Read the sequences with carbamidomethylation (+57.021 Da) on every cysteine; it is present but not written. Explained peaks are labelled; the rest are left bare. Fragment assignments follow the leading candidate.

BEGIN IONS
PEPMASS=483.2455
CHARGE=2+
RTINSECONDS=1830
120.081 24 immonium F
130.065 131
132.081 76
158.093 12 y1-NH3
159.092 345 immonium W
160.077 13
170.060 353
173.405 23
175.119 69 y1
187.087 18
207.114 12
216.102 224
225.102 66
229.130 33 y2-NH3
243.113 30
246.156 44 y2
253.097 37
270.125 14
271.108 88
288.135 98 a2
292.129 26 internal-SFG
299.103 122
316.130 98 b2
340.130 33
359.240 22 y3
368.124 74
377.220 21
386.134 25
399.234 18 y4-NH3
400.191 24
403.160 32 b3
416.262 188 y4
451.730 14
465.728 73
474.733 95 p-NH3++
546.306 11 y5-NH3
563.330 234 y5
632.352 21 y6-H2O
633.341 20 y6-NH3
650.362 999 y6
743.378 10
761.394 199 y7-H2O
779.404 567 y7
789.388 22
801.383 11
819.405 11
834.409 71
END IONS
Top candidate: WESFGIAR
Certainty: near certain
Mods: none; Molecular formula: C45H64N12O12; Monoisotopic mass: 964.4767 Da; Matched intensity: 66%; Backbone bonds with an ion: 7 of 7; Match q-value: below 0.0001; Protein: Aminopeptidase (pepN, A0A0D8FXE1); Residues: 345-352; Protein's organism: Ferrimicrobium acidiphilum; Neutral mass: 964.476 Da

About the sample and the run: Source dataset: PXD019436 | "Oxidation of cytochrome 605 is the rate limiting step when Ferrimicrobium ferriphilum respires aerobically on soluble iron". Source species: Ferrimicrobium acidiphilum DSM 19497. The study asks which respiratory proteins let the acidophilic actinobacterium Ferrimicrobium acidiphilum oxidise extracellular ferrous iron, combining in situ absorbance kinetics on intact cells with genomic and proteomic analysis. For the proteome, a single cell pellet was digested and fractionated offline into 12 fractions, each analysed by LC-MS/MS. Recorded for this sample: strain: DSM 19497; material: cells. Protein cleavage by trypsin. Setup: Orbitrap Fusion, HCD.